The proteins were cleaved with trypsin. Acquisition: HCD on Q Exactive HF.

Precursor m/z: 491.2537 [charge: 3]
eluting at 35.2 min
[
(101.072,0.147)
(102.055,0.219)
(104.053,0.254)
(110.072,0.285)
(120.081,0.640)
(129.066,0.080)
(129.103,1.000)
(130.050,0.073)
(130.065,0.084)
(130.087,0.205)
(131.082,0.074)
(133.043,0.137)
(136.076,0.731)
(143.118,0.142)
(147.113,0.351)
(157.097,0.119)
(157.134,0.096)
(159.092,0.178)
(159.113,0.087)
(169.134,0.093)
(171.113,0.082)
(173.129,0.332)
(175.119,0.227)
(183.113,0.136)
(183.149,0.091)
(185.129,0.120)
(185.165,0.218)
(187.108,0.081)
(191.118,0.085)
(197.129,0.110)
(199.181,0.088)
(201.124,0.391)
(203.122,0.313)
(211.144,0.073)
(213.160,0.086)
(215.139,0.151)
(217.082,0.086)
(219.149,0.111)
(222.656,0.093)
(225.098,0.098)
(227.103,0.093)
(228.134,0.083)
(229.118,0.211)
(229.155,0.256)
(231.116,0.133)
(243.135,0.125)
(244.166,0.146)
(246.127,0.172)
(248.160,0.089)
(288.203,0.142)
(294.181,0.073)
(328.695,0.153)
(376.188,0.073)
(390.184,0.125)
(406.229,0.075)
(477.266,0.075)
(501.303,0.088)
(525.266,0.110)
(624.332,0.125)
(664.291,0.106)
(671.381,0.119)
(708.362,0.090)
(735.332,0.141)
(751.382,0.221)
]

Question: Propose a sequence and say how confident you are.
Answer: KGDYEAALVNYTK (very high)

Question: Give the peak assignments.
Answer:
129.103 y1-H2O
136.076 imm Y
147.113 y1
102.055 imm E
130.087 y1-NH3
735.332 b7
624.332 y5
525.266 y4
664.291 b6
248.160 y2

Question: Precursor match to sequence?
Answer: m/z calculated: 491.2524. Resulting error: +2.6 ppm.

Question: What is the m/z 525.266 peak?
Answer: The ion observed at m/z 525.266 is y4. It represents the last 4 residues (NYTK), charge 1+.

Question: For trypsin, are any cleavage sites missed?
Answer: The count is 1, after K1.

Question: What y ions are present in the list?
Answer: y1, y2, y4 and y5.